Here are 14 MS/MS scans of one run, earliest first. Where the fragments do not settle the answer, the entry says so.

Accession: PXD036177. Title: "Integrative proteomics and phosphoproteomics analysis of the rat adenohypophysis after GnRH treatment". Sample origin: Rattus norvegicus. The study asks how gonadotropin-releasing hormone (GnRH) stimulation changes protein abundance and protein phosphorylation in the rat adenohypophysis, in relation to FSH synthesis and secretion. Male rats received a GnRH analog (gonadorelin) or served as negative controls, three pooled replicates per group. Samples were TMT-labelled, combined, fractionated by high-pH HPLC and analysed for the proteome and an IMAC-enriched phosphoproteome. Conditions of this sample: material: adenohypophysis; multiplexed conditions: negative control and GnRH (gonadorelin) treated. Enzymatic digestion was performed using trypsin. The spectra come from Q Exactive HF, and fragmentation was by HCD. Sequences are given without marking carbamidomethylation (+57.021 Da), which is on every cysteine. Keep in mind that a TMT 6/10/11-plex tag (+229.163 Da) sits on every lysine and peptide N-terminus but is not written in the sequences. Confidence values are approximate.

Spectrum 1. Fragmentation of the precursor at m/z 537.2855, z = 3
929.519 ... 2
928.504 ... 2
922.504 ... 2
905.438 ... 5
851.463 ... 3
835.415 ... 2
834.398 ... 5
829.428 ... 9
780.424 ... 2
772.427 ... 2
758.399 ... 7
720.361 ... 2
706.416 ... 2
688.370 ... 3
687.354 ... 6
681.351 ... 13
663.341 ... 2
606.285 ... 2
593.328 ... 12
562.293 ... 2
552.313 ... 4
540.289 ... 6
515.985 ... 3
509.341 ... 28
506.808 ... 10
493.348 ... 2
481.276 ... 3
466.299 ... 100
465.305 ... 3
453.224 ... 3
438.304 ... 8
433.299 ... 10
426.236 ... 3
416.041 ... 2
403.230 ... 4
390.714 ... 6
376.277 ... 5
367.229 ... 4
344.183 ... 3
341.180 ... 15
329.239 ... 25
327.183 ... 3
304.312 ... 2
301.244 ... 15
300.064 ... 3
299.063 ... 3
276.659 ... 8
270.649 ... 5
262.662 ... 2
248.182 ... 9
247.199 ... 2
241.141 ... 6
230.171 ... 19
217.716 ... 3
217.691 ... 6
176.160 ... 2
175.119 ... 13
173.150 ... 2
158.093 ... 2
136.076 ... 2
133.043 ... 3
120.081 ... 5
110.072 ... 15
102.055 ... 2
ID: HNAEVAAFHLDR at M+1
Estimated confidence: highly likely, 90%
Calculated monoisotopic mass: 1607.8371 Da
Intensity explained: 37%
Neutral mass: 1608.835 Da (M+1 peak)
Order taken from the database: L10-D11
Interpreted peaks: 102.06 is immonium E, 110.07 is immonium H, 120.08 is immonium F, 158.09 is y1-NH3, 175.12 is y1, 230.17 is tag ion, 241.14 is b2(2+), 270.65 is y4(2+), 276.66 is b3(2+), 341.18 is b4(2+), 344.18 is y5(2+), 367.23 is b1, 390.71 is b5(2+), 403.23 is y3, 426.24 is b6(2+), 481.28 is b2, 540.29 is y4, 552.31 is b3, 663.34 is b4-H2O, 681.35 is b4, 687.35 is y5, 758.40 is y6, 780.42 is b5, 829.43 is y7, 851.46 is b6, 922.50 is b7, 928.50 is y8

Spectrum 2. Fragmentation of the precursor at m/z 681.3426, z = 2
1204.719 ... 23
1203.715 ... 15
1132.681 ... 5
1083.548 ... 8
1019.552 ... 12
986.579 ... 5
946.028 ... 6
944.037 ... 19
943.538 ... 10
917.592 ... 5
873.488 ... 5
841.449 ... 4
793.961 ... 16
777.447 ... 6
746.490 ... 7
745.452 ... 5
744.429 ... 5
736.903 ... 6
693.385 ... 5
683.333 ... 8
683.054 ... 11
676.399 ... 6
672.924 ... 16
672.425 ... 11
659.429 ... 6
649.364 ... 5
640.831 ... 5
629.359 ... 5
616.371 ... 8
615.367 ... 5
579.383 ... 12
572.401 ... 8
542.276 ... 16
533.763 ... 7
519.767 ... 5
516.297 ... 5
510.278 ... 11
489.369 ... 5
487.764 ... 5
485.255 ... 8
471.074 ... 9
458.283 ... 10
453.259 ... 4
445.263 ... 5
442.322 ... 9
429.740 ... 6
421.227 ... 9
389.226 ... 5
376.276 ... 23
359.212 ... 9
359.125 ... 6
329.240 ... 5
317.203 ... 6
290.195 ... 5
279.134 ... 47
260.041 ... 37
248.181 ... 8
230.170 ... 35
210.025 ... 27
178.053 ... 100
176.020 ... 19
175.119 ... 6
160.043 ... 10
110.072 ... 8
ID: VLHM(+15.99)DQNPY
Estimated confidence: almost certain, 99%
Calculated monoisotopic mass: 1360.6648 Da
Error: +4.3 ppm
Intensity explained: 25%
Neutral mass: 1360.671 Da
Order taken from the database: M4-D5, P8-Y9
Interpreted peaks: 110.07 is immonium H, 230.17 is tag ion, 279.13 is y2, 329.24 is b1, 421.23 is b5(2+), 442.32 is b2, 485.26 is b6(2+), 533.76 is b7-NH3(2+), 542.28 is b7(2+), 579.38 is b3, 777.45 is b5-CH4SO, 841.45 is b5, 1019.55 is b7-CH4SO, 1083.55 is b7

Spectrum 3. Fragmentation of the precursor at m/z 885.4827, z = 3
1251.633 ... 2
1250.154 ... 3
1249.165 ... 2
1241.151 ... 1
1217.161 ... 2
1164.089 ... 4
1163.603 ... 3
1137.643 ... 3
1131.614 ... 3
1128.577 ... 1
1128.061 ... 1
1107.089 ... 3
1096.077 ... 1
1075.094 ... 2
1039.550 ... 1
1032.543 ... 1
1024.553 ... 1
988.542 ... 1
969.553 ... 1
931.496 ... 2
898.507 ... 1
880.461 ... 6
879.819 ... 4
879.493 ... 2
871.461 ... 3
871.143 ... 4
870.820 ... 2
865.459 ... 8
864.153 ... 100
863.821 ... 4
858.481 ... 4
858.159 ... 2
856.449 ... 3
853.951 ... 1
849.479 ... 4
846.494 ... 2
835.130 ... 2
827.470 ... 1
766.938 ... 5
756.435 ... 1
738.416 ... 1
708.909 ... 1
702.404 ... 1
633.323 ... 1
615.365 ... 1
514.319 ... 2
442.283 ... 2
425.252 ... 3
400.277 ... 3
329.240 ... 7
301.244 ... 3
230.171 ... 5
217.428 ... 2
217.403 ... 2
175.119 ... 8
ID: VANTSTQTMGPR(+14.02)PAAAATAATPAVR
Estimated confidence: less likely, 30%
Neutral mass: 2653.426 Da
Interpreted peaks: 175.12 is y1, 230.17 is tag ion, 301.24 is a1, 329.24 is b1, 400.28 is b2, 425.25 is y4-NH3, 442.28 is y4, 514.32 is b3, 615.37 is b4, 702.40 is b5, 708.91 is y15-H2O(2+), 853.95 is y18-NH3(2+), 879.49 is precursor-H2O(3+), 879.82 is precursor-NH3(3+), 931.50 is b7, 1032.54 is b8, 1107.09 is b21(2+), 1128.06 is y23(2+), 1163.60 is b9

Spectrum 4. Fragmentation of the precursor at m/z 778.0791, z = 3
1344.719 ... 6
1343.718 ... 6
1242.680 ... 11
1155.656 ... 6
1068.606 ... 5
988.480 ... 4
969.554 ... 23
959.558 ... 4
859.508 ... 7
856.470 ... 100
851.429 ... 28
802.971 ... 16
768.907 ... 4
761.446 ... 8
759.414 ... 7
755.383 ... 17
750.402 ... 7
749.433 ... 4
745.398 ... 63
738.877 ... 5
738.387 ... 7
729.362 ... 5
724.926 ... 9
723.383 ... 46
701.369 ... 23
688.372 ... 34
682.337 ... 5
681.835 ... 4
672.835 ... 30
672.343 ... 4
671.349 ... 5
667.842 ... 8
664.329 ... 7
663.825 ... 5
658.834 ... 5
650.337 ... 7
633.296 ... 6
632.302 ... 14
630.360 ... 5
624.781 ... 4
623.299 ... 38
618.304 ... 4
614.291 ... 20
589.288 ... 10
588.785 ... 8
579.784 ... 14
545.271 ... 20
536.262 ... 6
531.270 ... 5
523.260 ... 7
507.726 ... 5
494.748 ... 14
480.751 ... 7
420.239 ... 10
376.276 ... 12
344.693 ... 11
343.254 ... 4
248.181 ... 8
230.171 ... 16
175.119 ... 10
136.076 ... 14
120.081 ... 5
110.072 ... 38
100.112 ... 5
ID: QCAVYHTSSVLPAPPFTAR at M+1
Estimated confidence: almost certain, 99%
Calculated monoisotopic mass: 2330.2044 Da
Intensity explained: 59%
Neutral mass: 2331.215 Da (M+1 peak)
Order taken from the database: Q1-A3, P14-A18
Interpreted peaks: 110.07 is immonium H, 120.08 is immonium F, 136.08 is immonium Y, 175.12 is y1, 230.17 is tag ion, 344.69 is y6(2+), 494.75 is b6(2+), 536.26 is b7-H2O(2+), 545.27 is b7(2+), 579.78 is b8-H2O(2+), 588.79 is b8(2+), 589.29 is b3, 623.30 is b9-H2O(2+), 632.30 is b9(2+), 671.35 is b4-NH3, 672.84 is b10-H2O(2+), 681.84 is b10(2+), 682.34 is b10(2+) isotope, 688.37 is b4, 729.36 is b11-H2O(2+), 738.39 is b11(2+), 759.41 is y7, 851.43 is b5, 856.47 is y8, 969.55 is y9, 988.48 is b6, 1068.61 is y10, 1155.66 is y11, 1242.68 is y12, 1343.72 is y13, 1344.72 is y13 isotope

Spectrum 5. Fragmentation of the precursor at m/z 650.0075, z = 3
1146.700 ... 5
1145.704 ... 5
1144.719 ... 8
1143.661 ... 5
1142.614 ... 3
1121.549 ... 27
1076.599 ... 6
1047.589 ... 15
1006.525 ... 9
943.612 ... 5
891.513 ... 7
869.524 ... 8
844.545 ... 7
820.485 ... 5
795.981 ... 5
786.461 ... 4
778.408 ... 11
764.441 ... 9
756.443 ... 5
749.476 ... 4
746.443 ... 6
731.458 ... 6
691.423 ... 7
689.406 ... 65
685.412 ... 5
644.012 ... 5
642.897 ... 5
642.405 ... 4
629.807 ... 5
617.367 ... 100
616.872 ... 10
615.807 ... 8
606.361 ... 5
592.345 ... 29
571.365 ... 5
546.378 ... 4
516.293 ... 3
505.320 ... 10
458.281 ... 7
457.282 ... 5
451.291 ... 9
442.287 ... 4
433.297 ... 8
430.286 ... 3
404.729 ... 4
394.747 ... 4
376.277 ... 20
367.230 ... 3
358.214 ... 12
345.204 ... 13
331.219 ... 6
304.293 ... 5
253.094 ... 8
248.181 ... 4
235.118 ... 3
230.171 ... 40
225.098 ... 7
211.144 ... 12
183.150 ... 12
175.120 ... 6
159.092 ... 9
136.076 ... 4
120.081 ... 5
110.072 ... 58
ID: FSQWLDDHPSEK at M+1
Estimated confidence: almost certain, 99%
Calculated monoisotopic mass: 1945.9940 Da
Intensity explained: 43%
Neutral mass: 1947.001 Da (M+1 peak)
Order taken from the database: F1-W4, L5-D6
Interpreted peaks: 110.07 is immonium H, 120.08 is immonium F, 159.09 is immonium W, 230.17 is tag ion, 345.20 is y4(2+), 376.28 is y1, 404.73 is y5-H2O(2+), 505.32 is y2, 592.35 is y3, 629.81 is b8(2+), 689.41 is y4, 778.41 is b4, 1006.53 is b6, 1121.55 is b7

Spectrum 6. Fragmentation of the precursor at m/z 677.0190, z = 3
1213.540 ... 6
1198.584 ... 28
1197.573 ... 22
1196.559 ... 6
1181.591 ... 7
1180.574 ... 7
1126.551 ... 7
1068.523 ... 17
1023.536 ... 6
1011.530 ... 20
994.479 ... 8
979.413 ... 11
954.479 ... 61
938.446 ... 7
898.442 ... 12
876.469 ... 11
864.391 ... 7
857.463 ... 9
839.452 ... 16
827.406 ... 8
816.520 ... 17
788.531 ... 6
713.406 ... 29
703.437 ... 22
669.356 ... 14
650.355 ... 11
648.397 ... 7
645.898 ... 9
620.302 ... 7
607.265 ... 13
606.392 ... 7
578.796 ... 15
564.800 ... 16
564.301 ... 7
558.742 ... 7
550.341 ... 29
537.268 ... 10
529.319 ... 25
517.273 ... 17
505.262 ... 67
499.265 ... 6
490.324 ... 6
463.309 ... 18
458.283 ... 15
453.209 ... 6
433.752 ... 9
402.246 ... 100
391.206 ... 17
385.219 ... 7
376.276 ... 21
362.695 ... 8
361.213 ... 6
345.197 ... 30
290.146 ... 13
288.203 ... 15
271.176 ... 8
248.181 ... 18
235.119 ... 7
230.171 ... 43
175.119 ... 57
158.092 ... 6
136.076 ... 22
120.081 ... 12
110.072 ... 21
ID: IFVGGIPHN(+0.98)CGETELR
Estimated confidence: almost certain, 98%
Calculated monoisotopic mass: 2028.0302 Da
Error: +2.5 ppm
Intensity explained: 24%
Neutral mass: 2028.035 Da
Order taken from the database: I1-F2, V3-G5, C10-E14
Interpreted peaks: 110.07 is immonium H, 120.08 is immonium F, 158.09 is y1-NH3, 175.12 is y1, 230.17 is tag ion, 271.18 is y2-NH3, 288.20 is y2, 490.32 is b2, 558.74 is y9(2+), 607.27 is y10(2+), 703.44 is b5, 788.53 is a6, 816.52 is b6, 864.39 is y7, 979.41 is y8, 1213.54 is y10

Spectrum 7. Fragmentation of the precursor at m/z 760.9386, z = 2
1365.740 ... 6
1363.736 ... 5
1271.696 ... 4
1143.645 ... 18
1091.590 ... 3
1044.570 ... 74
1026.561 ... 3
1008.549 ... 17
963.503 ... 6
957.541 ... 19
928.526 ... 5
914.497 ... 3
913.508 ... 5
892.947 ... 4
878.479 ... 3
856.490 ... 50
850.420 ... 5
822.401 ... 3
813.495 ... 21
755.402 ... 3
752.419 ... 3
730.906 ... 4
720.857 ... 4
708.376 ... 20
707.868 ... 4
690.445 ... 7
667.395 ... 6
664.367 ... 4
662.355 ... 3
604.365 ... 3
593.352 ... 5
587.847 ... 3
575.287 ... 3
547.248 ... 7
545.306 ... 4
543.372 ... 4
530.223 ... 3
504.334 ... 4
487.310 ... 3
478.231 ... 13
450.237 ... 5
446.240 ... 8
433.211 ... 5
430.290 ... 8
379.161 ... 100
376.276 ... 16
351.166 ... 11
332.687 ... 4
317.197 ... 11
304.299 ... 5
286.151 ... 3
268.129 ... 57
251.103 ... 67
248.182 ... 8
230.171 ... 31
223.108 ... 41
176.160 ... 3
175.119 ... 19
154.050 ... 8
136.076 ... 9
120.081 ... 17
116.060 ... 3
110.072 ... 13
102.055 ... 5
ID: SLYN(+0.98)GLVAGLQR
Estimated confidence: more likely than not, 65%
Neutral mass: 1519.863 Da
Interpreted peaks: 136.08 is immonium Y, 175.12 is y1, 230.17 is tag ion, 286.15 is y2-NH3, 317.20 is b1, 430.29 is b2, 593.35 is b3, 708.38 is b4, 752.42 is precursor-NH3(2+), 813.50 is y8, 878.48 is b6, 928.53 is y9, 1091.59 is y10

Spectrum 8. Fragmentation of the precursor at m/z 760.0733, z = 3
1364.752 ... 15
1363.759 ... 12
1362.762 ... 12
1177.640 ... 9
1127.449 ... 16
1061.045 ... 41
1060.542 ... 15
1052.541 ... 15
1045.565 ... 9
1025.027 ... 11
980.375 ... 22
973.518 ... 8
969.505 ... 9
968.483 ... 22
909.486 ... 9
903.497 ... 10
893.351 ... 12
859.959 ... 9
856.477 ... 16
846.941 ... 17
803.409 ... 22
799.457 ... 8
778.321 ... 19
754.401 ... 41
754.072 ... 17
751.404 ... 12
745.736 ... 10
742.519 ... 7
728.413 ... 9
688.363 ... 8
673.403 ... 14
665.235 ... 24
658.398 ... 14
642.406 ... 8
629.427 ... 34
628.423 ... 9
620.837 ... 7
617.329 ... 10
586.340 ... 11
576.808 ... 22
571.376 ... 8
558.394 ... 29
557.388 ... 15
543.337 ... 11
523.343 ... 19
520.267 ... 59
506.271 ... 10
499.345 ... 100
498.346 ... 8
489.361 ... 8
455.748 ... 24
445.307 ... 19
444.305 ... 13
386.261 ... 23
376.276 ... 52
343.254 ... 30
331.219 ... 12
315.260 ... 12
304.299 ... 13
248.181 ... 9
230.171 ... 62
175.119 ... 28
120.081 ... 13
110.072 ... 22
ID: no peptide assigned
Neutral mass: 2277.198 Da

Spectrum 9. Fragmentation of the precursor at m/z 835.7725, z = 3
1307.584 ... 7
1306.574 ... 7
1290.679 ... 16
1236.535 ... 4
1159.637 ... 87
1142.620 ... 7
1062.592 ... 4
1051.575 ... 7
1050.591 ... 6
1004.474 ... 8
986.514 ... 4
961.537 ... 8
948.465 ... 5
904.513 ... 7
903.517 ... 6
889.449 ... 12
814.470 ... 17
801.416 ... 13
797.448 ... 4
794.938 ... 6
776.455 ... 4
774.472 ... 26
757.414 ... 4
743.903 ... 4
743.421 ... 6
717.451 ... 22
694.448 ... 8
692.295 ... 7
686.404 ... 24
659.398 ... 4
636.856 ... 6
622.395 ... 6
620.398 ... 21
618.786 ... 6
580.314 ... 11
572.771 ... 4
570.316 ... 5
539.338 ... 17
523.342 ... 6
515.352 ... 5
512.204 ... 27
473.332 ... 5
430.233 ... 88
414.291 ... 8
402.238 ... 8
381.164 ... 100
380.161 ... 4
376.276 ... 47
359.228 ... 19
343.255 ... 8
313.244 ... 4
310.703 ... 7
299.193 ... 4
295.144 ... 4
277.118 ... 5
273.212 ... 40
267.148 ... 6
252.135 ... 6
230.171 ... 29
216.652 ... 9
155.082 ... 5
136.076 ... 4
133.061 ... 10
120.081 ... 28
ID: RLEDLSESIVN(+0.98)DFAYM(+15.99)K
Estimated confidence: about even, 55%
Neutral mass: 2504.296 Da
Interpreted peaks: 120.08 is immonium F, 136.08 is immonium Y, 230.17 is tag ion, 376.28 is y1, 580.31 is b8(2+), 636.86 is b9(2+), 743.42 is b4, 743.90 is b11(2+), 757.41 is y4, 801.42 is b12(2+)

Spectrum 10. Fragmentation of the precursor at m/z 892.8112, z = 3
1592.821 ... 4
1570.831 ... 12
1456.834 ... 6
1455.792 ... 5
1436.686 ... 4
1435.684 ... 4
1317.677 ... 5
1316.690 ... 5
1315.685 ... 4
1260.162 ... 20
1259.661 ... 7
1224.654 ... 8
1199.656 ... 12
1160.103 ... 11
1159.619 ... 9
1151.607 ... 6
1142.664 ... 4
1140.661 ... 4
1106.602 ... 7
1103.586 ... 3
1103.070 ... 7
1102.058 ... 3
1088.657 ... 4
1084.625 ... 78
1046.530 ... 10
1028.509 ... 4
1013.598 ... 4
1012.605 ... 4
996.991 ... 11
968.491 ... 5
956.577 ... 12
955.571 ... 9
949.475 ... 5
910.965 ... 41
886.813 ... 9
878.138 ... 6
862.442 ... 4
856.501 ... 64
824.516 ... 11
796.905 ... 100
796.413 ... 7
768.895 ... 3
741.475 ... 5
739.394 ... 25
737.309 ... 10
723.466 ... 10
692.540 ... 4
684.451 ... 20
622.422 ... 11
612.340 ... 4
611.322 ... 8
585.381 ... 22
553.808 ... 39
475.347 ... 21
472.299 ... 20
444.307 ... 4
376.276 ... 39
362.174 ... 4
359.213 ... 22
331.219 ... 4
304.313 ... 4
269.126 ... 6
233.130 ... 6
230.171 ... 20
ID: no confident match
Neutral mass: 2675.412 Da

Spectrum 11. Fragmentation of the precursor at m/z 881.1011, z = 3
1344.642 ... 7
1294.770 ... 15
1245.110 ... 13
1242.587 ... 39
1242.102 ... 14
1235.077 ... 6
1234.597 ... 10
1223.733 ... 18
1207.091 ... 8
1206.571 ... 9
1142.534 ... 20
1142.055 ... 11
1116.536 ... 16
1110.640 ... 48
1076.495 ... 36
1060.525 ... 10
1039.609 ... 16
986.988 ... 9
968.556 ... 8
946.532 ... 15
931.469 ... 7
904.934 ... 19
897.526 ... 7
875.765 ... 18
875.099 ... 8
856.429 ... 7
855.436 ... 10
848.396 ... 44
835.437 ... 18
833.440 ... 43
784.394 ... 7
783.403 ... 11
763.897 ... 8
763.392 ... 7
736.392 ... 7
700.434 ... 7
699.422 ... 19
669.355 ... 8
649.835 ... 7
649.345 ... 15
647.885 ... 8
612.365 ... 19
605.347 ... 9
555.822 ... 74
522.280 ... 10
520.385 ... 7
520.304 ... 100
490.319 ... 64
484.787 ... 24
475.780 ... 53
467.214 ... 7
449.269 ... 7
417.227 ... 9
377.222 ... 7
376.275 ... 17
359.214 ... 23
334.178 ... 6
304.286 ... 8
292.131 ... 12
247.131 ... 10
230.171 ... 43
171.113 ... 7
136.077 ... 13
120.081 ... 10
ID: EYFGGFGEVESIELPMDNK with a sodium ion in place of a proton (+21.982 Da) (unlocalised)
Estimated confidence: highly likely, 90%
Neutral mass: 2640.281 Da
Interpreted peaks: 120.08 is immonium F, 136.08 is immonium Y, 230.17 is tag ion, 359.21 is b1, 376.28 is y1, 417.23 is y5(2+), 490.32 is y2, 522.28 is b2, 605.35 is y3, 649.35 is y9(2+), 669.36 is b3, 736.39 is y4, 763.39 is y11(2+), 763.90 is y11(2+) isotope, 783.40 is b5, 833.44 is y5, 856.43 is y13(2+), 875.10 is precursor-H2O(3+), 946.53 is y6, 986.99 is y16(2+), 1060.53 is y17(2+), 1116.54 is b8, 1142.06 is y18(2+), 1344.64 is b10

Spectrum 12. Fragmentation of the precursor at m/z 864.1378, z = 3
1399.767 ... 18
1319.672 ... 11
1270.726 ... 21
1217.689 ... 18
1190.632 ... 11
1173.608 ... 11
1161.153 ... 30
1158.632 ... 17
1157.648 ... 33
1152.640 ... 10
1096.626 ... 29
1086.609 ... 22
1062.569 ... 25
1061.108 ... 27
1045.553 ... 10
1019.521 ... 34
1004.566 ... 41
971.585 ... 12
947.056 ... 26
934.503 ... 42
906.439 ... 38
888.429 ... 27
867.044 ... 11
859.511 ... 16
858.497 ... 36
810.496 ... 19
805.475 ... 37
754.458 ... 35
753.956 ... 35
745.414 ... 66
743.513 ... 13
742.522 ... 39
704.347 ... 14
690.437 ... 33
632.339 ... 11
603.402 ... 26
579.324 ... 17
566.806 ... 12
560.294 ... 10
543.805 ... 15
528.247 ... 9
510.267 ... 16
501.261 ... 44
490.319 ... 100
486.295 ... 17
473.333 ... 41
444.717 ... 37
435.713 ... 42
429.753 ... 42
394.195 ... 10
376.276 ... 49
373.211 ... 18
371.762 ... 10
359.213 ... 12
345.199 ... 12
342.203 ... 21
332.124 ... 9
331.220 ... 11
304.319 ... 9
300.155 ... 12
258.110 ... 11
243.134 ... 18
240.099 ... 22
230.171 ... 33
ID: TPM(+15.99)GIILDALEQQEDSINK at M+1
Estimated confidence: highly likely, 85%
Runners-up: TP(+15.99)MGIILDALEQQEDSINK at M+1 [less likely, 10%]
The site of the modification is ambiguous.
Calculated monoisotopic mass: 2588.3773 Da
Intensity explained: 42%
Neutral mass: 2589.392 Da (M+1 peak)
Order taken from the database: P2-G4
Interpreted peaks (top candidate): 230.17 is tag ion, 300.16 is LDA internal, 331.22 is b1, 342.20 is ILD internal, 376.28 is y1, 490.32 is y2, 603.40 is y3, 632.34 is b4, 690.44 is y4, 745.41 is b5, 805.48 is y5, 858.50 is b6, 934.50 is y6, 971.59 is b7, 1045.55 is y7-NH3, 1062.57 is y7, 1086.61 is b8, 1157.65 is b9, 1173.61 is y8-NH3, 1190.63 is y8, 1270.73 is b10, 1319.67 is y9, 1399.77 is b11

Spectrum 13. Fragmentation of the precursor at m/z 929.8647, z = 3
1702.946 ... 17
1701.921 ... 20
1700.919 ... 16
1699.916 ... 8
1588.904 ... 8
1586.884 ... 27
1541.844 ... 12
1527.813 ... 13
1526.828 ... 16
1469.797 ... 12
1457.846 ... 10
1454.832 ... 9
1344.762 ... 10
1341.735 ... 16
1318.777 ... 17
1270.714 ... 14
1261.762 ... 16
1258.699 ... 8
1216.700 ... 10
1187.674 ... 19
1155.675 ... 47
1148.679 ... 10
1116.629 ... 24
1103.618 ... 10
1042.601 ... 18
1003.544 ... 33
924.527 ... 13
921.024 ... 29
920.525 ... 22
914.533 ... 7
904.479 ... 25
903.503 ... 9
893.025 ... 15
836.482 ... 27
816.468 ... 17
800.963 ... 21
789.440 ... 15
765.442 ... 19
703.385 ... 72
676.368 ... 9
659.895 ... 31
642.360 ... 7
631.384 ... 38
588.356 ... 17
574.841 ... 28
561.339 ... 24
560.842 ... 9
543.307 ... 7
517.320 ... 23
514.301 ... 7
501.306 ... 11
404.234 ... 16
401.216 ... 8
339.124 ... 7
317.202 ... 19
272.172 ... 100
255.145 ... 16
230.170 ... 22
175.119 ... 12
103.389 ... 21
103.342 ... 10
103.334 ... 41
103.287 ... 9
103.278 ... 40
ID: KTPESFLGPNAALVDLDSLVSR
Estimated confidence: almost certain, 99%
Calculated monoisotopic mass: 2786.5584 Da
Error: +5.0 ppm
Intensity explained: 36%
Neutral mass: 2786.572 Da
Order taken from the database: K1-S5, P9-N10, S18-S21
Interpreted peaks: 175.12 is y1, 230.17 is tag ion, 501.31 is b5(2+), 561.34 is y5, 574.84 is b6(2+), 631.38 is b7(2+), 659.90 is b8(2+), 676.37 is y6, 765.44 is b10(2+), 789.44 is y7, 800.96 is b11(2+), 836.48 is b12(2+), 893.03 is b13(2+), 904.48 is y8, 1003.54 is y9, 1116.63 is y10, 1148.68 is b6, 1187.67 is y11, 1258.70 is y12, 1261.76 is b7, 1318.78 is b8, 1469.80 is y14, 1526.83 is y15

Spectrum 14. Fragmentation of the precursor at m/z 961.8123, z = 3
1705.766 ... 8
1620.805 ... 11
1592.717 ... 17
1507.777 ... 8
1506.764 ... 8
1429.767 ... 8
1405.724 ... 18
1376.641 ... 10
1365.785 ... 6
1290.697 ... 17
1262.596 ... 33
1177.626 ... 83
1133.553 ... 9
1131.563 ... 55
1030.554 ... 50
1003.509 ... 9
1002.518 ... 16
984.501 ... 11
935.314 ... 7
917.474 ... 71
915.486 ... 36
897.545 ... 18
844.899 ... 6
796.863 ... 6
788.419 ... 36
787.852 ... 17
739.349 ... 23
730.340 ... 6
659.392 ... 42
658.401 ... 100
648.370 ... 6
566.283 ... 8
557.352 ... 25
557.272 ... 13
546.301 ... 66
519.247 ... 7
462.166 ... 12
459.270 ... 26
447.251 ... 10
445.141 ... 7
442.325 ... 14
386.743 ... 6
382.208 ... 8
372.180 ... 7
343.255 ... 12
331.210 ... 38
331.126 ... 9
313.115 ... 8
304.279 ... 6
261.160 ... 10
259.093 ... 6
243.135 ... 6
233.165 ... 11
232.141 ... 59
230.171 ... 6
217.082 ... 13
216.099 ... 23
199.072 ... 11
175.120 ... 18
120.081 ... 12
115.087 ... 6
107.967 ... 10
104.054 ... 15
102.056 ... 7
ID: IVDTPCSEMNTDIFLEEISQVGR at M+1
Estimated confidence: almost certain, 99%
Calculated monoisotopic mass: 2881.4041 Da
Intensity explained: 84%
Neutral mass: 2882.415 Da (M+1 peak)
Order taken from the database: P5-C6
Interpreted peaks: 102.06 is immonium E, 104.05 is immonium M, 120.08 is immonium F, 175.12 is y1, 199.07 is DT-H2O internal, 216.10 is NT internal, 217.08 is DT internal, 230.17 is tag ion, 232.14 is y2, 233.17 is IF-CO internal, 243.14 is LE internal, 259.09 is EE internal, 261.16 is IF internal, 313.12 is NTD-H2O internal, 331.13 is NTD internal, 331.21 is y3, 343.26 is b1, 372.18 is LEE internal, 442.33 is b2, 459.27 is y4, 462.17 is SEMN internal, 519.25 is FLEE internal, 546.30 is y5, 557.35 is b3, 658.40 is b4, 659.39 is y6, 788.42 is y7, 915.49 is b6, 917.47 is y8, 984.50 is b7-H2O, 1002.52 is b7, 1030.55 is y9, 1131.56 is b8, 1177.63 is y10, 1262.60 is b9, 1290.70 is y11, 1376.64 is b10, 1405.72 is y12, 1506.76 is y13, 1507.78 is y13 isotope, 1592.72 is b12, 1620.81 is y14